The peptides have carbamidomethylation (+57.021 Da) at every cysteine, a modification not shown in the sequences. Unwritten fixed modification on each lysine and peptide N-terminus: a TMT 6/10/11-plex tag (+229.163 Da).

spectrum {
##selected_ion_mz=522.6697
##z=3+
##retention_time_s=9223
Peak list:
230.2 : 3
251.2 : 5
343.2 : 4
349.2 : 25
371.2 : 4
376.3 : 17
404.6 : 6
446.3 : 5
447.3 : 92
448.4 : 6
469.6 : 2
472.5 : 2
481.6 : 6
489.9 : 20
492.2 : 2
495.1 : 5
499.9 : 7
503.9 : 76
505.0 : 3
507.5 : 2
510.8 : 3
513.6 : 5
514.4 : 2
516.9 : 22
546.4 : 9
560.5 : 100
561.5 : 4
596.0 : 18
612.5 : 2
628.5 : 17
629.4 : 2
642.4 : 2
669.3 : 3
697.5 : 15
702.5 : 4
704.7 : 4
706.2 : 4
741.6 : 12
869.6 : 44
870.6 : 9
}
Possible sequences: {"IWVLQHLAK": "99%"}
Modifications: only the fixed ones; Calculated monoisotopic mass: 1564.9859 Da; Mass error: +0.9 ppm; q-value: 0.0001; Taxon: Homo sapiens
Fragment ions:
| m/z | ion |
|---|---|
| 560.5 | y3 |
| 447.3 | y2 |
| 503.9 | b6++ |
| 869.6 | b5 |
| 349.2 | y4++ |
| 516.9 | precursor-H2O+++ |
| 596.0 | b8++ |
| 376.3 | y1 |
| 628.5 | b3 |
| 697.5 | y4 |
| 741.6 | b4 |
| 870.6 | b5 iso1 |
| 448.4 | y2 iso1 |
| 343.2 | b1 |
| 561.5 | y3 iso1 |
| 371.2 | b4++ |
| 612.5 | y8++ |
| 629.4 | b3 iso1 |

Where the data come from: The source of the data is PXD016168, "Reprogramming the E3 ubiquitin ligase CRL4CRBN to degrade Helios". The sample analysed here came from Homo sapiens. Recorded for this sample: run type: fraction series; strain: Jurkat; material: cells; health: T-cell acute lymphoblastic leukemia cell line; time: 4 hours; tmt channels: vehicle (DMSO) x3, ALV1 1 µM, ALV2 1 µM; fraction: 10. Proteins were subjected to digestion with trypsin. Spectra were recorded on Orbitrap Fusion Lumos using CID fragmentation. Fragment masses are of low resolution, good to about 0.5 m/z.